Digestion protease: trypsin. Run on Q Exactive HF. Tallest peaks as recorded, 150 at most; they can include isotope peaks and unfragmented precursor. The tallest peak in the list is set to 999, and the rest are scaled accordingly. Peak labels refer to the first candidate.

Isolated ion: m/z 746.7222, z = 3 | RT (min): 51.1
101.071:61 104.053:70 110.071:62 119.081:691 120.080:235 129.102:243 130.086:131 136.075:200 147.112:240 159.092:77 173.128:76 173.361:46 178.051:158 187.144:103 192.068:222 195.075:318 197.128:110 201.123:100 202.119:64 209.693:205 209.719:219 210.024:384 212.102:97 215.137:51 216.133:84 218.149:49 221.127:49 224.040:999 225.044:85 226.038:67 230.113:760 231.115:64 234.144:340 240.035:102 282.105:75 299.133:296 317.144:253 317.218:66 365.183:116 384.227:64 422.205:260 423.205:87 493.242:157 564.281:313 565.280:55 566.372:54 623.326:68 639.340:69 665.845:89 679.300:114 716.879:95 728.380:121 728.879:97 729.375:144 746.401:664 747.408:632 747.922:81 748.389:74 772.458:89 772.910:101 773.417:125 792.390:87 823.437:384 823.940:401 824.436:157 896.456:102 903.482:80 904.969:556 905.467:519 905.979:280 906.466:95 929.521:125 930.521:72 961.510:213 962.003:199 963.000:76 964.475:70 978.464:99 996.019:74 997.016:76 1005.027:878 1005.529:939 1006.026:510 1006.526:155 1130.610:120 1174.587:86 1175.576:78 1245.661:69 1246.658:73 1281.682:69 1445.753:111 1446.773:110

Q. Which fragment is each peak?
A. y1 147.112; y2 234.144; y3 365.183; y4 422.205; y5 493.242; y6 564.281; y7 679.300; y8 792.390; y9 978.464; y11 1174.587; y12++ 665.845; y14++ 772.910; y15++ 823.437; y16++ 904.969; y17++ 961.510; y18++ 1005.027; b2 230.113; b3 317.144; y1-H2O 129.102; y1-NH3 130.086; y2-H2O 216.133; y16-NH3++ 896.456; y18-H2O++ 996.019; b2-H2O 212.102; b3-H2O 299.133; a2 202.119; internal-SL-CO 173.128; internal-TL-CO 187.144; internal-PV 197.128; internal-SL 201.123; internal-TL 215.137; Imm-Q 101.071; Imm-M 104.053; Imm-Y 136.075; Imm-W 159.092; b2 iso1 231.115; y4 iso1 423.205; y6 iso1 565.280; y14++ iso1 773.417; y15++ iso1 823.940; y15++ iso2 824.436; y16++ iso1 905.467; y18++ iso1 1005.529; y18++ iso2 1006.026; y18++ iso3 1006.526

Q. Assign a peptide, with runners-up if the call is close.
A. TQSLYTLTRPVWLDAAGMSK
Match probability: 0.99

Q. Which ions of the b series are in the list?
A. b2 and b3.

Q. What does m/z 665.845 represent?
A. m/z: 665.845 | Ion: y12++ | Description: the last 12 residues (RPVWLDAAGMSK), charge 2+